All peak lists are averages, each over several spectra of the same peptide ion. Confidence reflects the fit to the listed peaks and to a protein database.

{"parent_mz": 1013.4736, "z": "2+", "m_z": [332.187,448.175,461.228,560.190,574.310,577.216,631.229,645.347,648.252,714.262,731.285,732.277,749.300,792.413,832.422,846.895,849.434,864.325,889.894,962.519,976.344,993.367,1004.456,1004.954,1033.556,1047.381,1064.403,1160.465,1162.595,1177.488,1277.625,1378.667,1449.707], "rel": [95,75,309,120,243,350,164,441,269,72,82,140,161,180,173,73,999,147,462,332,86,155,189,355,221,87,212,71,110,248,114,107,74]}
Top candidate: AFDNEATDEAIGFAIENAK
How sure: very high
Molecular formula: C88H132N22O33
Calculated mass: 2024.9327 Da
Intensity explained: 90%
Bond coverage: 14 of 18
Ion assignments: 332.187 (y3), 448.175 (b4), 461.228 (y4), 560.190 (b5-NH3), 574.310 (y5), 577.216 (b5), 631.229 (b6-NH3), 645.347 (y6), 648.252 (b6), 731.285 (b7-H2O), 732.277 (b7-NH3), 749.300 (b7), 792.413 (y7), 846.895 (y16^2), 849.434 (y8), 864.325 (b8), 962.519 (y9), 976.344 (b9-NH3), 993.367 (b9), 1004.456 (p-H2O^2), 1004.954 (p-NH3^2), 1033.556 (y10), 1047.381 (b10-NH3), 1064.403 (b10), 1160.465 (b11-NH3), 1162.595 (y11), 1177.488 (b11), 1277.625 (y12), 1378.667 (y13), 1449.707 (y14)

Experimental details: Species of origin: Zea mays. Note that fragmentation was by CID.